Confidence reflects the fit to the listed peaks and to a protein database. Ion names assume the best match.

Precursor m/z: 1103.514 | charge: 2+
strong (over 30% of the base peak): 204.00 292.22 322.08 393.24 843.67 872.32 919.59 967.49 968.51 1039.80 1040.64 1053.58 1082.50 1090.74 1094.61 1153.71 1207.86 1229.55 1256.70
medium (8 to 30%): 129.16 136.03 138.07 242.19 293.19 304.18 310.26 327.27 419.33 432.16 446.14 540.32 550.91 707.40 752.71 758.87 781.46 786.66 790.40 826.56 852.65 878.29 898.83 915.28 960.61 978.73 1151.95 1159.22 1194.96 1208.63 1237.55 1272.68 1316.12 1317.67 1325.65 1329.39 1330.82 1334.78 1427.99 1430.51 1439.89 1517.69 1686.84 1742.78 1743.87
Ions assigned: 967.49 y7; 1094.61 precursor-H2O 2+; 1053.58 b11; 843.67 y14 2+; 968.51 y7 isotope; 1082.50 y8; 393.24 b4; 872.32 y15 2+ or b10-H2O; 322.08 b3; 1153.71 y9; 292.22 y2-H2O; 136.03 imm. Y; 1517.69 y12; 310.26 y2; 1430.51 y11; 1743.87 y15 isotope; 304.18 b3-H2O; 1742.78 y15; 707.40 y5; 446.14 b5-H2O
Assignment: ASYAAGPASNYADPYRQLQY (confident)
Modified residues: none; Elemental formula: C99H140N26O32; Backbone bonds with an ion: 11 of 19; Precursor neutral mass: 2205.013 Da; Termini: one end was not made by the enzyme

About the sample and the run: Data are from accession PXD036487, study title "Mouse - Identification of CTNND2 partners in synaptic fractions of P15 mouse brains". Sample species: Mus musculus. Sample conditions: strain: Swiss; material: brain synaptic membrane fraction; time: postnatal day 15. Proteins were digested with trypsin. Peptides were fragmented with HCD and the spectra were recorded on Orbitrap Fusion. Fragments were measured at unit resolution, so match them within 0.5 m/z.